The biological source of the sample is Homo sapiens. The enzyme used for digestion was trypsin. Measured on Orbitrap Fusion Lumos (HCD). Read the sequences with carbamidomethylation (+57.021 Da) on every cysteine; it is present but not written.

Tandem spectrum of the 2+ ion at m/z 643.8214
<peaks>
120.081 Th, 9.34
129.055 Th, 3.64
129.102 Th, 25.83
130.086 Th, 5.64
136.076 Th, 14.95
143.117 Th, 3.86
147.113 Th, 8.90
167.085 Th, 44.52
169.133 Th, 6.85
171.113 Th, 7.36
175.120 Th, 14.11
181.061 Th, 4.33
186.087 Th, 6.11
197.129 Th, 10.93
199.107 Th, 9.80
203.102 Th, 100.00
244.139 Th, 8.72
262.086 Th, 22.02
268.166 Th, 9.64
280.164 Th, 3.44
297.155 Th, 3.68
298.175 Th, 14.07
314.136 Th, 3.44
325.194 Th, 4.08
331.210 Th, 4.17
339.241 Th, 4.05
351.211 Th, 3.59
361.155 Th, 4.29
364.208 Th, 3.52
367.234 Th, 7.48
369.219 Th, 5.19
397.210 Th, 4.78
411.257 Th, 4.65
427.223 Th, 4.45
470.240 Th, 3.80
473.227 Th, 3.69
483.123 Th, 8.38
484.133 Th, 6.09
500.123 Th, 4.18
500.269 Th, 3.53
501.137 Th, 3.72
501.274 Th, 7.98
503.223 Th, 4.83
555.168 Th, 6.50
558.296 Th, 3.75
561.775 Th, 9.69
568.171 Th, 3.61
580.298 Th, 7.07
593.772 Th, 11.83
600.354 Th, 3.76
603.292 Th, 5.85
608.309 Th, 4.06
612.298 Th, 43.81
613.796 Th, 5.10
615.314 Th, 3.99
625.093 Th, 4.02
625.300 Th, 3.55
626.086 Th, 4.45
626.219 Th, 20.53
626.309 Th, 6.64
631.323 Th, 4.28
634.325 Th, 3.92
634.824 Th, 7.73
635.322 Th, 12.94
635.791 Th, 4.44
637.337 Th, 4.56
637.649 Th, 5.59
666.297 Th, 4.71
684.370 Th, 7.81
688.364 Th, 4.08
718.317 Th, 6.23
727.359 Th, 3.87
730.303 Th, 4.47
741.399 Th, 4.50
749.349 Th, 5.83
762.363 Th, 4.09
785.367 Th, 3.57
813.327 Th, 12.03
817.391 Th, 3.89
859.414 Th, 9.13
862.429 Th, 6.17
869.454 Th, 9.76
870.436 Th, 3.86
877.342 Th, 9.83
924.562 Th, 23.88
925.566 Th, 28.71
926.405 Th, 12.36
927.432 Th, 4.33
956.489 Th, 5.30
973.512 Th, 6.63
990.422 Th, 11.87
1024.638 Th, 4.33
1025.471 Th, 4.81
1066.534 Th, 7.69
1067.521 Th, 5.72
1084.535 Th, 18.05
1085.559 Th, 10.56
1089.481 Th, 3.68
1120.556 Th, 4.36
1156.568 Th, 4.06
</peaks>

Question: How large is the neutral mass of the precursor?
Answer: M = (m/z − 1.00728) × 2 = 1285.628 Da.

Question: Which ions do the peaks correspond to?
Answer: 203.102: y2 +PS, 197.129: b2 +PV, 268.166: b3 +A, 367.234: b4 +V, 684.370: b7 +GPY, 741.399: b8 +G, 869.454: b9 +Q, 956.489: b10 +S, 1084.535: b11 +Q, 314.136: y3-NH3, 1066.534: b11-H2O, 1067.521: b11-NH3, 169.133: a2, 339.241: a4, 634.824: precursor-H2O++, 136.076: immonium Y

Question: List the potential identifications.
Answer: {"PVAVGPYGQSQPS": "99%"}

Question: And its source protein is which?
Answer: Reactive oxygen species modulator 1 (ROMO1, P60602), residues 2 to 14.

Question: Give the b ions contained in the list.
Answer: b2, b3, b4, b7, b8, b9, b10 and b11.

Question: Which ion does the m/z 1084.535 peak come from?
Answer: Peak at m/z 1084.535, assigned b11: the first 11 residues (PVAVGPYGQSQ), charge 1+.

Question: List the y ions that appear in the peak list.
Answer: y2.